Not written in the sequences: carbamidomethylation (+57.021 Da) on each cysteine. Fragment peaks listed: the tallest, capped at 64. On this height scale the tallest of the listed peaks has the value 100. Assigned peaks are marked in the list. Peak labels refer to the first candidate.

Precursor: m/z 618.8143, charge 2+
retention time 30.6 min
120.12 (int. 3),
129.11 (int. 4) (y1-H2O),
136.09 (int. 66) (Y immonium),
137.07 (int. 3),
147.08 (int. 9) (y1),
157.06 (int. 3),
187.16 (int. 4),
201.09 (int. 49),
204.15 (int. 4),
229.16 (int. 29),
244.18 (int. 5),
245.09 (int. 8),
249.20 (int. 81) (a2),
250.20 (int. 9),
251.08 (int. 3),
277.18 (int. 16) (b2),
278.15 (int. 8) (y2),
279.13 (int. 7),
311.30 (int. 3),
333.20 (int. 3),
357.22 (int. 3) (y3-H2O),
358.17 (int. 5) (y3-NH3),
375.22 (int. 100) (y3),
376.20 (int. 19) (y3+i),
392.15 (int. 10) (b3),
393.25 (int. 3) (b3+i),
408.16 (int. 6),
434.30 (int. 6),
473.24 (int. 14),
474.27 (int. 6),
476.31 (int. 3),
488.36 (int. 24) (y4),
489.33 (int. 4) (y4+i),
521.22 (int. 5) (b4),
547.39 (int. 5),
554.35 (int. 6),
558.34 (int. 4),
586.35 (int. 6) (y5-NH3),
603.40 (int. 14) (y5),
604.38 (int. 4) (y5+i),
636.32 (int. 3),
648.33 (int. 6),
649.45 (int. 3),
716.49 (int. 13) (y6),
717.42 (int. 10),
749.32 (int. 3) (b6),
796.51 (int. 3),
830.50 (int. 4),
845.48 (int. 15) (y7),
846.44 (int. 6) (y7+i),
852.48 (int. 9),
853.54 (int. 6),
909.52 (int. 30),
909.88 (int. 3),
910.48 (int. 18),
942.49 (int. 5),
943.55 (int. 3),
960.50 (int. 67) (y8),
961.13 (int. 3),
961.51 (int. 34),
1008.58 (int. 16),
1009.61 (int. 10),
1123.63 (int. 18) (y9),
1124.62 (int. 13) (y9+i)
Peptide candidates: {"LYDEIDIPMK": 0.99}
PTMs: none
Elemental formula: C56H89N11O18S
Monoisotopic mass: 1235.6108 Da
Mass error: +2.6 ppm
Backbone bonds with an ion: 9 of 9
Protein match: Uncharacterized protein (Nmar_0046, A9A537)
Protein positions: 36-45
Organism: Nitrosopumilus maritimus

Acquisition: Sampled organism(s): Nitrosopumilus maritimus SCM1. Sample conditions: strain: SCM1; material: whole cells; medium: trace metal clean medium with 1 mM ammonia. The peptides come from proteins digested with trypsin. The data come from Orbitrap Fusion. MS2 resolution: low (0.5 m/z tolerance).